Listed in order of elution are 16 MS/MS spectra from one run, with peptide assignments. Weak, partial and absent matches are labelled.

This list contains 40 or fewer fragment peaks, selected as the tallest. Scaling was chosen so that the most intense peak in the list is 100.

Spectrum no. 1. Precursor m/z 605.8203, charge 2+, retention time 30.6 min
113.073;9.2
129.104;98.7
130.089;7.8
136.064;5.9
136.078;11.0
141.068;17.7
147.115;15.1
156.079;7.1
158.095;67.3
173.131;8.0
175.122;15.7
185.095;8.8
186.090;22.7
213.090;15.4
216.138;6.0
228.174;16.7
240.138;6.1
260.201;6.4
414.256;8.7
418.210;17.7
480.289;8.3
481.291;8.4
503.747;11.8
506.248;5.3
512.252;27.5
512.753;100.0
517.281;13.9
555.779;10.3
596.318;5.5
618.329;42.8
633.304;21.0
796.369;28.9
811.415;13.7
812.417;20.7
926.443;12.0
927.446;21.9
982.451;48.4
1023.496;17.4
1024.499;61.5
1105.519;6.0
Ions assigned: 175.122 = y1 +R | 633.304 = y6 | 796.369 = y7 +Y | 982.451 = y8 +W | 555.779 = y9 2+ +K | 228.174 = b2 +VK | 414.256 = b3 +W | 158.095 = y1-NH3 | 136.078 = immonium Y
Interpretation: VKWYGSGQER via the M+1 peak
Assignment confidence: fairly confident, 90%
Molecular formula: C54H80N16O16; Order not shown by the fragments: G5-E9

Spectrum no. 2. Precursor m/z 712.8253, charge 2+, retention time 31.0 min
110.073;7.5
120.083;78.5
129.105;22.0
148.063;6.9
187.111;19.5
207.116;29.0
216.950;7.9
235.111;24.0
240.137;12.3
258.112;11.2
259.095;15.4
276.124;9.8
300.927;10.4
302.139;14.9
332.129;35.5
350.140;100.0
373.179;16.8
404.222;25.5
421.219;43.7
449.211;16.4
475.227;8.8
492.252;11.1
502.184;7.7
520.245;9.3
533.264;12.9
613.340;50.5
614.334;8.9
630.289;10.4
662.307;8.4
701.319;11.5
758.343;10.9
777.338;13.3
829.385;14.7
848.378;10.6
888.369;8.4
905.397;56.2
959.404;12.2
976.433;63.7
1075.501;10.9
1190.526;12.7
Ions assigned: 148.063 = y1 +E | 276.124 = y2 +Q | 404.222 = y3 +K | 533.264 = y4 +E | 662.307 = y5 +E | 777.338 = y6 +D | 848.378 = y7 +A | 905.397 = y8 +G | 976.433 = y9 +A | 1075.501 = y10 +V | 1190.526 = y11 +D | 235.111 = b2 +FS | 350.140 = b3 +D | 449.211 = b4 +V | 520.245 = b5 +A | 258.112 = y2-H2O | 259.095 = y2-NH3 | 888.369 = y8-NH3 | 959.404 = y9-NH3 | 332.129 = b3-H2O | 630.289 = b7-H2O | 207.116 = a2 | 492.252 = a5 | 302.139 = int SDV | 373.179 = int SDVA | 120.083 = immonium F
Interpretation: FSDVAGADEEKQE
Assignment confidence: confident, 99%
Molecular formula: C59H89N15O26; Order not shown by the fragments: F1-S2

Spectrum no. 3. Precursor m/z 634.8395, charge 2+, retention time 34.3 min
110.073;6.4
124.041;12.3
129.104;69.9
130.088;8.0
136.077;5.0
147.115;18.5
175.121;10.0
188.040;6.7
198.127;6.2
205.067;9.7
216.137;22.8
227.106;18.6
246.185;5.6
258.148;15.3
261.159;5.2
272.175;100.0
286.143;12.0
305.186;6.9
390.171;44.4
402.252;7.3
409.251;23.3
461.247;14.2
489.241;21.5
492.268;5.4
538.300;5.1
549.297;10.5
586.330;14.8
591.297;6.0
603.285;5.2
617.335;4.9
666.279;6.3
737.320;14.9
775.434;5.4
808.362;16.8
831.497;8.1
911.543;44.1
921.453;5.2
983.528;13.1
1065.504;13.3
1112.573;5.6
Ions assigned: 147.115 = y1 +K | 305.186 = y3 +SA | 775.434 = y7 | 983.528 = y9 +AH | 492.268 = y9 2+ | 1112.573 = y10 +E | 286.143 = b2 +[Carbamidomethyl]-VE | 130.088 = y1-NH3 | 129.104 = a1 | 258.148 = a2 | 110.073 = immonium H
Interpretation: [Carbamidomethyl]-VEAHELIDSAK
Assignment confidence: leaning, 65%

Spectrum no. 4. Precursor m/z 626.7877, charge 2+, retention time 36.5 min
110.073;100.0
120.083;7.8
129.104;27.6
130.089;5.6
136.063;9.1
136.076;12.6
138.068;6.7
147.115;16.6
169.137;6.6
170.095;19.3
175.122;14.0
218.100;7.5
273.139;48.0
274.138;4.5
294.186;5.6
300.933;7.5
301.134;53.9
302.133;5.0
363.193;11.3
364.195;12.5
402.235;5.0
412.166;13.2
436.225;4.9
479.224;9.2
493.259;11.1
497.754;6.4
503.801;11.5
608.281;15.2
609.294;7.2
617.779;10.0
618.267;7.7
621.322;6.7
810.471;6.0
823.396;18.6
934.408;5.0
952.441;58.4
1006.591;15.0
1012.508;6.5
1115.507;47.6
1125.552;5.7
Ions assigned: 175.122 = y1 +R | 493.259 = y4 +GFN | 621.322 = y5 +Q | 823.396 = y6 +W[Oxidation] | 952.441 = y7 +E | 1115.507 = y8 +Y | 301.134 = b2 +HY | 412.166 = b3-H2O | 273.139 = a2 | 617.779 = prec-H2O 2+ | 110.073 = immonium H | 120.083 = immonium F | 136.076 = immonium Y
Interpretation: HYEW[Oxidation]QGFNR
Assignment confidence: fairly confident, 90%
Molecular formula: C57H73N17O16; Order not shown by the fragments: G6-N8

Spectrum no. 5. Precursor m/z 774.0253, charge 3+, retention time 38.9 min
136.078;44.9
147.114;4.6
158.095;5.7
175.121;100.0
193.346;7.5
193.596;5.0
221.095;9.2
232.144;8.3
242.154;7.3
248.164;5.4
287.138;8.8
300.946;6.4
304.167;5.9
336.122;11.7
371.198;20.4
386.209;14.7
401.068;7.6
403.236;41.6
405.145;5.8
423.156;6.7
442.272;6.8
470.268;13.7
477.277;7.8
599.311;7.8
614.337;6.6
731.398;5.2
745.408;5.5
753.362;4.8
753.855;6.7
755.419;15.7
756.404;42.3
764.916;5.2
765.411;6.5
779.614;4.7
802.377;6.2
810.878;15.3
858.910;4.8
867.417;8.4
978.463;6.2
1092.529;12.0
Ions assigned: 147.114 = y1 +K | 248.164 = y2 +T | 477.277 = y4 +TQ | 614.337 = y5 +H | 1092.529 = y9 | 753.362 = y13 2+ | 810.878 = y14 2+ +N[Deamidated] | 867.417 = y15 2+ +L | 221.095 = b2 +YG | 336.122 = b3 +D | 423.156 = b4 +S | 858.910 = y15-NH3 2+ | 405.145 = b4-H2O | 136.078 = immonium Y
Interpretation: YGDSYLN[Deamidated]GNEINSNYHTQTK via the M+1 peak
Assignment confidence: leaning, 75%
Could also be: YGDSYLNGN[Deamidated]EINSNYHTQTK via the M+1 peak [doubtful, 15%]

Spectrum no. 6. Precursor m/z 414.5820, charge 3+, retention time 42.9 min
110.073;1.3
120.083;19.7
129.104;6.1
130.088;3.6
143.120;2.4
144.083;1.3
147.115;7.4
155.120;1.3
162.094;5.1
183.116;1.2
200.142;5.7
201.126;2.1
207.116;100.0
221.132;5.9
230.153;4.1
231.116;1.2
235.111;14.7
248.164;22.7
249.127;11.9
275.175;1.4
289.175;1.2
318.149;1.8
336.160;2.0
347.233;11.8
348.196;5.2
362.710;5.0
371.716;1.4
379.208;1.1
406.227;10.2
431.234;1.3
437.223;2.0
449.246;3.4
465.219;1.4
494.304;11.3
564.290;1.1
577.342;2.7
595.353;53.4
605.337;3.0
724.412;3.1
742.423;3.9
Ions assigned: -
Interpretation: no reliable match

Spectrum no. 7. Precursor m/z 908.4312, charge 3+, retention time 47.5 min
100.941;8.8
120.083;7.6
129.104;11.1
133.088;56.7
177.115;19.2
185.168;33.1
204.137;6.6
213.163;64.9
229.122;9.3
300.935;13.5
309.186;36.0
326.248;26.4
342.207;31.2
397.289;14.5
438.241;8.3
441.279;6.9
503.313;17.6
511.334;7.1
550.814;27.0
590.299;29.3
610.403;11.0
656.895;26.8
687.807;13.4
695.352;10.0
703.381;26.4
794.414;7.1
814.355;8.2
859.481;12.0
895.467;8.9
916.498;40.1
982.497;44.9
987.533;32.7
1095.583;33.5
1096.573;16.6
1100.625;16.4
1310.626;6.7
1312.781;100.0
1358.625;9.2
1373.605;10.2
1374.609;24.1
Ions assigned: 204.137 = y2 +GK | 438.241 = y4 +YA | 695.352 = y6 +QE | 794.414 = y7 +V | 895.467 = y8 +T | 982.497 = y9 +S | 1095.583 = y10 +I | 814.355 = b16 2+ | 129.104 = y1-H2O
Interpretation: GSKAEYSSETDSDGNVISTVQEYAGK via the M+1 peak
Assignment confidence: tentative, 60%

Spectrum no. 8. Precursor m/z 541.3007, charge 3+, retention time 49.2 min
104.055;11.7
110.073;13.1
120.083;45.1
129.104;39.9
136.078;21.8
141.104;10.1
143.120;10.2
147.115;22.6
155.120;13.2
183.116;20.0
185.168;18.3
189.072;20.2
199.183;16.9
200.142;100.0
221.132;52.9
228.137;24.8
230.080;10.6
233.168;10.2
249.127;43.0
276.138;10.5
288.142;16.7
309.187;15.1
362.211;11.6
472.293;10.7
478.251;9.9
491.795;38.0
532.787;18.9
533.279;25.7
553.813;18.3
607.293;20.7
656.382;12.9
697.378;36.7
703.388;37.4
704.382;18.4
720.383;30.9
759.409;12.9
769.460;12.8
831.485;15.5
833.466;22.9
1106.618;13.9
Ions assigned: 147.115 = y1 +K | 703.388 = y6 | 831.485 = y7 +K | 1106.618 = y9 +FQ | 553.813 = y9 2+ | 697.378 = y12 2+ +GMV | 228.137 = b2 +NI | 129.104 = y1-H2O | 200.142 = a2 | 288.142 = int GMV | 104.055 = immonium M | 120.083 = immonium F
Interpretation: NIGMVFQKPNPFTK via the M+1 peak
Assignment confidence: fairly confident, 90%
Molecular formula: C75H117N19O19S; Order not shown by the fragments: N1-I2, G3-V5, F6-Q7, P9-T13

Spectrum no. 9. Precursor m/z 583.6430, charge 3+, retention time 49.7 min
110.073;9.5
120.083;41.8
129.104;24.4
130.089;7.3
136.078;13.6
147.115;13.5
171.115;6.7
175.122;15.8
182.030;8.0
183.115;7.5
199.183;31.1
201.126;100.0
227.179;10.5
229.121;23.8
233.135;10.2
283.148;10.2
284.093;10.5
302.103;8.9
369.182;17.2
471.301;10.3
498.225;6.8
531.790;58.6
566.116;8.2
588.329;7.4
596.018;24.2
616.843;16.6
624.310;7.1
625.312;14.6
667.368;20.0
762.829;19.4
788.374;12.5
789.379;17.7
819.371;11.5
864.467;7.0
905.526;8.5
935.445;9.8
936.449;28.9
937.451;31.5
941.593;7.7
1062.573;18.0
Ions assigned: 175.122 = y1 +R | 864.467 = y7 | 1062.573 = y9 +PT | 531.790 = y9 2+ | 588.329 = y10 2+ +L | 616.843 = y11 2+ +G | 667.368 = y12 2+ +T | 302.103 = b3 +EGD | 284.093 = b3-H2O | 498.225 = b5-H2O | 120.083 = immonium F
Interpretation: EGDITGLPTGFKELDR via the M+1 peak
Assignment confidence: fairly confident, 90%
Molecular formula: C76H122N20O27; Order not shown by the fragments: E1-D3, P8-T9, G10-D15

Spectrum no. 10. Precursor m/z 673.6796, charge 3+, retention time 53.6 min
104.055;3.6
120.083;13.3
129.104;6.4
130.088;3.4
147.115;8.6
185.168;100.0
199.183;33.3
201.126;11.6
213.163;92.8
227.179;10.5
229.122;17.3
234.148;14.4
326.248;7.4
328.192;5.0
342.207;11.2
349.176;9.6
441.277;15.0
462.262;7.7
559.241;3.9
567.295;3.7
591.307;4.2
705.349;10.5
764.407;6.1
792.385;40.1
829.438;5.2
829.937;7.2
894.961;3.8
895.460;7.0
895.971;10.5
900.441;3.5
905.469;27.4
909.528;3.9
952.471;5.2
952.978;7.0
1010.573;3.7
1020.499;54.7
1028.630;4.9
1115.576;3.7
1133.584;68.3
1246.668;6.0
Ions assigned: 147.115 = y1 +K | 829.438 = y16 2+ | 894.961 = y17 2+ +M | 952.471 = y18 2+ +D | 229.122 = b2 +ID | 900.441 = b17 2+ | 129.104 = y1-H2O | 130.088 = y1-NH3 | 909.528 = y9-NH3 | 1010.573 = y10-NH3 | 201.126 = a2 | 104.055 = immonium M | 829.937 = y16 2+ M+1 | 895.460 = y17 2+ M+1 | 952.978 = y18 2+ M+1
Interpretation: IDMSDIDEATDRVIAGPAK via the M+2 peak
Assignment confidence: fairly confident, 90%
Molecular formula: C84H141N23O32S; Order not shown by the fragments: S4-P17

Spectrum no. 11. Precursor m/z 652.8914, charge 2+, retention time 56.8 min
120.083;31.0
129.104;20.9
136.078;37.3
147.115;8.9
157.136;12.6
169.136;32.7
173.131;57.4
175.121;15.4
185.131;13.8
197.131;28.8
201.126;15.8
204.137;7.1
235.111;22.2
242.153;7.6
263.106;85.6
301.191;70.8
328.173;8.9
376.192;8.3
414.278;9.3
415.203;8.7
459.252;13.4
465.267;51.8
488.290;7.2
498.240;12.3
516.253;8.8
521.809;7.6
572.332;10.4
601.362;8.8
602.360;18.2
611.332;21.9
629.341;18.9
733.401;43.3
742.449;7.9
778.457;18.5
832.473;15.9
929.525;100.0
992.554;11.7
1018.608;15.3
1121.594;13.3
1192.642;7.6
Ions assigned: 147.115 = y1 +K | 1018.608 = y10 | 602.360 = y11 2+ +K[Carbamidomethyl] | 733.401 = b6 | 129.104 = y1-H2O | 120.083 = immonium F
Interpretation: TK[Carbamidomethyl]DFIAALAGLK
Assignment confidence: doubtful, 35%
Could also be: [Carbamidomethyl]-TKDFIAALAGLK [doubtful, 5%]

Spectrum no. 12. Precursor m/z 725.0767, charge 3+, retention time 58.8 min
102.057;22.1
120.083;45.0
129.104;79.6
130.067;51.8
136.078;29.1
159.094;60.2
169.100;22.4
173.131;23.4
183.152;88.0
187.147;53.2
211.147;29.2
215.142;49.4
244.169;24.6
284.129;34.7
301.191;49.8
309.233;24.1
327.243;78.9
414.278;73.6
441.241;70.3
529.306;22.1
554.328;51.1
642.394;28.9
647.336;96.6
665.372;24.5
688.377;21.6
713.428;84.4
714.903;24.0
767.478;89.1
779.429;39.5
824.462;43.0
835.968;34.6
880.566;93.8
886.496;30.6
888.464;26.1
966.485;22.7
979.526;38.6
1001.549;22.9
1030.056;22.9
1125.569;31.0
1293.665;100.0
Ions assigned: 244.169 = y2 +PK | 301.191 = y3 +G | 414.278 = y4 +I | 529.306 = y5 +D | 642.394 = y6 +L | 713.428 = y7 +A | 824.462 = y8 +E[Dehydrated] | 1125.569 = y10 +DW | 1293.665 = y12 +PA | 647.336 = y12 2+ | 327.243 = b3 +KVV | 767.478 = b7 | 880.566 = b8 +I | 129.104 = y1-H2O | 211.147 = b2-NH3 | 309.233 = b3-H2O | 169.100 = int PA | 187.147 = int IT-CO | 215.142 = int IT | 284.129 = int PAD | 441.241 = int PITE | 554.328 = int PITEI | 102.057 = immonium E | 159.094 = immonium W
Interpretation: KVVPITEIPADWE[Dehydrated]ALDIGPK
Assignment confidence: leaning, 75%
Could also be: KVVPITEIPAD[Dehydrated]WEALDIGPK [doubtful, 15%]

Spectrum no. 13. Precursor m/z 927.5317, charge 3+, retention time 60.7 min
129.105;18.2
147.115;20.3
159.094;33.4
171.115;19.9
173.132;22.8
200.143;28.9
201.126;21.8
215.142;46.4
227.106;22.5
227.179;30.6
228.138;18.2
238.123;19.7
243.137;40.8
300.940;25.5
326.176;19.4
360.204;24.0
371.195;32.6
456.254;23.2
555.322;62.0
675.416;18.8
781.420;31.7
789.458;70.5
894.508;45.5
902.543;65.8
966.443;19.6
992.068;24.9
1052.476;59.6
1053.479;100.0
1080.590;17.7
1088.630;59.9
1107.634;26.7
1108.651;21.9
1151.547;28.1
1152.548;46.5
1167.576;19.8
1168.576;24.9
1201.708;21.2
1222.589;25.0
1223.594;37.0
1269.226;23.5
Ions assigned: 147.115 = y1 +K | 675.416 = y7 | 789.458 = y8 +N | 902.543 = y9 +I | 1088.630 = y10 +W | 1201.708 = y11 +L | 243.137 = b2 +IE | 894.508 = b9 | 129.105 = y1-H2O | 215.142 = a2 | 228.138 = int GVA | 456.254 = int PSASL | 555.322 = int PSASLV | 159.094 = immonium W
Interpretation: IEPSASLVPKEDPTLLWINSGVATLK via the M+2 peak
Assignment confidence: fairly confident, 90%
Molecular formula: C127H208N30O39; Order not shown by the fragments: I1-E2, P3-P9, K10-L15, S20-L25

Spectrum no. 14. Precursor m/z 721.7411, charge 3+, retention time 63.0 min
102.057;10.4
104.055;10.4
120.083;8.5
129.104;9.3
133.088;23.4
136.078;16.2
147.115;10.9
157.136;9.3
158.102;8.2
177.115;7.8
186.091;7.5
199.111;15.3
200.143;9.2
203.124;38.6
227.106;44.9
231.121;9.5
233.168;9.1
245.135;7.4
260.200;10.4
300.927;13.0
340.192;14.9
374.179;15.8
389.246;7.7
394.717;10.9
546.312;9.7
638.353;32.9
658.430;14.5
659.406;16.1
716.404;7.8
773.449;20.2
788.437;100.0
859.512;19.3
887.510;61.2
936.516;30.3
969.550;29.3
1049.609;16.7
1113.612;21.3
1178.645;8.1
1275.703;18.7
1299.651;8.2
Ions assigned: 147.115 = y1 +K | 260.200 = y2 +I | 389.246 = y3 +E | 773.449 = y7 | 936.516 = y8 +Y | 1049.609 = y9 +I | 1178.645 = y10 +E | 1275.703 = y11 +P | 638.353 = y11 2+ | 546.312 = b4 | 788.437 = b6 +IE | 887.510 = b7 +V | 1113.612 = b9 +PE | 129.104 = y1-H2O | 859.512 = a7 | 199.111 = int PE-CO | 227.106 = int PE | 340.192 = int PEI | 102.057 = immonium E | 120.083 = immonium F | 136.078 = immonium Y
Interpretation: RLFEIEVPEIYDGLVEIK via the M+1 peak
Assignment confidence: confident, 99%
Molecular formula: C101H160N22O30; Order not shown by the fragments: R1-E4, I5-E6, D12-V15

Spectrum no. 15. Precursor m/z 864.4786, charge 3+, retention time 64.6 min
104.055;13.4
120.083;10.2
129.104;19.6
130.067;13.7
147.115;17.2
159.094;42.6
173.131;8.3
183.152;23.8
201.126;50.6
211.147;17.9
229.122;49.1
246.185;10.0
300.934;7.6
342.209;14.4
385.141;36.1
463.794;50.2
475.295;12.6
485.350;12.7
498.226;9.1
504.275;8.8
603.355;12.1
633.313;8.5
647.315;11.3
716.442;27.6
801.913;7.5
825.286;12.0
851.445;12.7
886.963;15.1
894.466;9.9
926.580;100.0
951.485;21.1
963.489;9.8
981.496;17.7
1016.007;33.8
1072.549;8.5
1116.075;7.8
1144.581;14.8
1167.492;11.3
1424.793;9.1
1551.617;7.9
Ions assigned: -
Interpretation: unassigned

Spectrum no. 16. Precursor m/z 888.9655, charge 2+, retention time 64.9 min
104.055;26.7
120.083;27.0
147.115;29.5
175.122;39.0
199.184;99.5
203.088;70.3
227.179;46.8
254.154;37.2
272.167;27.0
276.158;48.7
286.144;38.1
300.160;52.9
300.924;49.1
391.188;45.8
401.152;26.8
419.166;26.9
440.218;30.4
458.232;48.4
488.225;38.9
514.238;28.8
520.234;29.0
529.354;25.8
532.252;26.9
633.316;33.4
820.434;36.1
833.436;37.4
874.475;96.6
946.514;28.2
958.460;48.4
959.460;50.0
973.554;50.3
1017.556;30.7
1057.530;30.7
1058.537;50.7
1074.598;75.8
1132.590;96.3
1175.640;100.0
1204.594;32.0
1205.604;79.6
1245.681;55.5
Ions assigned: 147.115 = y1 +K | 276.158 = y2 +E | 391.188 = y3 +N[Deamidated] | 520.234 = y4 +E | 633.316 = y5 +L | 833.436 = y7 +TV | 946.514 = y8 +L | 1017.556 = y9 +A | 1132.590 = y10 +D | 1245.681 = y11 +L | 419.166 = b4 | 532.252 = b5 +L | 401.152 = b4-H2O | 514.238 = b5-H2O | 300.160 = int LDA | 104.055 = immonium M
Interpretation: MGTELLDALTVLEN[Deamidated]EK
Assignment confidence: confident, 99%
Molecular formula: C76H129N17O29S; Order not shown by the fragments: M1-E4, T10-V11

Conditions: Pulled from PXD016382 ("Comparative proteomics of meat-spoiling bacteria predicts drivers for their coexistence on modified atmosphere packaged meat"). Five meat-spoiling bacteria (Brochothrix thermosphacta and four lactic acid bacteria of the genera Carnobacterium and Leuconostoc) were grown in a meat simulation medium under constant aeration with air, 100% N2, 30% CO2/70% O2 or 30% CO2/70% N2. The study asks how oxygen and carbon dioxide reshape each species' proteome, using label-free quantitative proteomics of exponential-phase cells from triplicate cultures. Conditions of this sample: material: bacterial cells; medium: meat simulation medium; time: exponential growth phase. Protease used: trypsin. The instrument in this experiment was Q Exactive HF-X; ions were fragmented by HCD.